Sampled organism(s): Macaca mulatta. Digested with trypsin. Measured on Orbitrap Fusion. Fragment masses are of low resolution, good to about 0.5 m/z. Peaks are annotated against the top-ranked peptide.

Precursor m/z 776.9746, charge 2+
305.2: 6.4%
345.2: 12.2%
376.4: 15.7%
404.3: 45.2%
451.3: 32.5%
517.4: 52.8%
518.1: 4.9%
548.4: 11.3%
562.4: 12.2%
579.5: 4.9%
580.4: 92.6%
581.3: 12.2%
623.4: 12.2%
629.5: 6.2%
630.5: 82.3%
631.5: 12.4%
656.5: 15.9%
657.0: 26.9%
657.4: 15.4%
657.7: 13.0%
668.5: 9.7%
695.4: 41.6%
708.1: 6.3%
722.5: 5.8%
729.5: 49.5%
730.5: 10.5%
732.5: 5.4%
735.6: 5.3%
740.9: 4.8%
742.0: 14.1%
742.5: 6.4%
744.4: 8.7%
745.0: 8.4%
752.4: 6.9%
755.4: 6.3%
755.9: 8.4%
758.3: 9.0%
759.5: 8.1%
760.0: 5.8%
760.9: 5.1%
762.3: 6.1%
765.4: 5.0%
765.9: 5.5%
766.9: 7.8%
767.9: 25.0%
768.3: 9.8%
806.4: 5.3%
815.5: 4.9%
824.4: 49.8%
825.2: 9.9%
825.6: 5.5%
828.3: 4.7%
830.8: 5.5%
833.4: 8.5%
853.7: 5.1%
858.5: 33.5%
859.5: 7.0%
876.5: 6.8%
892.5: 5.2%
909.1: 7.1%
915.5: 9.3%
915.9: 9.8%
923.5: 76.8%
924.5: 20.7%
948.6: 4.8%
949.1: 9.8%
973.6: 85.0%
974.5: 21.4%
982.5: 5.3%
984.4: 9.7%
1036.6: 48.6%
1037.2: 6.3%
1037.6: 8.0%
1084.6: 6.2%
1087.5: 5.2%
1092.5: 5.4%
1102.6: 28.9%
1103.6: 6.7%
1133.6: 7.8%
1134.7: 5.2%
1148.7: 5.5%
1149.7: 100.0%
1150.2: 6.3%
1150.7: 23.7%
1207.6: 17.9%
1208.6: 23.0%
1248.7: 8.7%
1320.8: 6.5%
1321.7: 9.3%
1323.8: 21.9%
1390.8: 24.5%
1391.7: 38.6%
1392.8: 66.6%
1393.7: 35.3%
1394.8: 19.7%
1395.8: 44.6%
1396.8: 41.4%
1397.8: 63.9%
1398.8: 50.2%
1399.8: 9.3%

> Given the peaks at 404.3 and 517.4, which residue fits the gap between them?
The step is 113.1; leucine or isoleucine (L/I) has residue mass 113.1 and matches it.

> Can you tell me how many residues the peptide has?
8 residues long.

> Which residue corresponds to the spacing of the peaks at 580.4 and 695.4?
Measured gap 115.0 versus residue mass 115.0: a match to aspartate (D).

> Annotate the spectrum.
1149.7 -> y7; 580.4 -> y2; 973.6 -> b6; 630.5 -> b3; 923.5 -> y5; 517.4 -> b2; 824.4 -> y4; 729.5 -> b4; 1036.6 -> y6; 404.3 -> b1; 695.4 -> y3; 858.5 -> b5; 451.3 -> y1; 1102.6 -> b7; 767.9 -> parent-H2O++; 974.5 -> b6 M+1; 924.5 -> y5 M+1; 376.4 -> a1; 631.5 -> b3 M+1; 581.3 -> y2 M+1; 562.4 -> y2-H2O; 730.5 -> b4 M+1; 859.5 -> b5 M+1; 1103.6 -> b7 M+1; 1084.6 -> b7-H2O; 806.4 -> y4-H2O

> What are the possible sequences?
[TMTpro]-VLIVEDEK[TMTpro]
How sure: 99%